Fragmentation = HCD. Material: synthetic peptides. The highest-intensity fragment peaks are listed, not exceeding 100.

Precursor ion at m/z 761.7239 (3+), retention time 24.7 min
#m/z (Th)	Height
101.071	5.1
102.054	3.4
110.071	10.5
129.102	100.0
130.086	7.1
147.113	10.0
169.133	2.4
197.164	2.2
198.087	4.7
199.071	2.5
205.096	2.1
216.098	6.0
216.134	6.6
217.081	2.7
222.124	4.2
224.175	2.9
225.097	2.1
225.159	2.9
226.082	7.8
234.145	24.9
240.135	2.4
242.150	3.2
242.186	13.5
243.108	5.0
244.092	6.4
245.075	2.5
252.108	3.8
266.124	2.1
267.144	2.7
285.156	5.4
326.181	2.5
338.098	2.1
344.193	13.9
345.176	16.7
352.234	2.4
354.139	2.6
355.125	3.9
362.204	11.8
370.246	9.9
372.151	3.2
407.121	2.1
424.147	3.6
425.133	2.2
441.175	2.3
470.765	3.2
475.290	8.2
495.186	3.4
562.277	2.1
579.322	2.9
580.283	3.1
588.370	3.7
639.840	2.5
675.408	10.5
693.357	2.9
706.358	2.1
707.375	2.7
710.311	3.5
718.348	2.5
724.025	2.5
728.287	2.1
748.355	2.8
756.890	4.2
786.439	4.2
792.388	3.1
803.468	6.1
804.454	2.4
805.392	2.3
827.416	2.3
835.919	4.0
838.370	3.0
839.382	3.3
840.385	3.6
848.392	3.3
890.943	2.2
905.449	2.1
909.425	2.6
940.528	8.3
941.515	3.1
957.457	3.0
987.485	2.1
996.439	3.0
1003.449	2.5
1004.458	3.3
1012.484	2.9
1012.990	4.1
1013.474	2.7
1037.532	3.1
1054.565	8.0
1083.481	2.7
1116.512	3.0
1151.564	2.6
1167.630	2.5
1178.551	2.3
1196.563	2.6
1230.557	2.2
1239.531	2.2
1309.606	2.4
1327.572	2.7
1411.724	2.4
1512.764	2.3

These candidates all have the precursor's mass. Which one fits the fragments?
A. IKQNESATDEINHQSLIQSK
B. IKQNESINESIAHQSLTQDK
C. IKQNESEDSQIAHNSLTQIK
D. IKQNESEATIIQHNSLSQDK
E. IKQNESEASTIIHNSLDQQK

A, peptide IKQNESATDEINHQSLIQSK. b and y ions matched to peaks: 22 for A, 5 for B, 9 for C, 5 for D and 6 for E.

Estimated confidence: almost certain, 99%
Identified fragments: 129.10 [y1-18], 234.15 [y2], 345.18 [y3-17], 344.19 [y3-18], 242.19 [b2], 362.20 [y3], 110.07 [imm(H)], 675.41 [y6], 147.11 [y1], 370.25 [b3], 940.53 [y8], 475.29 [y4], 1054.57 [y9], 226.08 [int NE-18], 130.09 [y1-17], 216.13 [y2-18], 244.09 [int NE], 803.47 [y7], 216.10 [int QS], 101.07 [imm(Q)], 243.11 [int QN], 198.09 [int QS-18], 756.89 [y13^2+], 786.44 [y7-17], 1012.99 [y18-17^2+], 835.92 [y15^2+], 252.11 [int NH], 588.37 [y5], 102.05 [imm(E)], 848.39 [b15^2+], 839.38 [b15-18^2+], 470.77 [y8^2+], 242.15 [int IQ], 372.15 [int QNE], 1037.53 [y9-17], 1116.51 [b10], 957.46 [y17^2+], 1012.48 [y18-18^2+], 225.16 [b2-17], 224.18 [b2-18], 217.08 [int ES], 354.14 [int QNE-18], 724.03 [y19^3+], 639.84 [y11-18^2+], 199.07 [int ES-18], 245.08 [int DE], 1167.63 [y10], 352.23 [b3-18], 1411.72 [y12], 827.42 [y15-17^2+], 1512.76 [y13], 706.36 [y12^2+], 266.12 [int HQ], 987.49 [b9]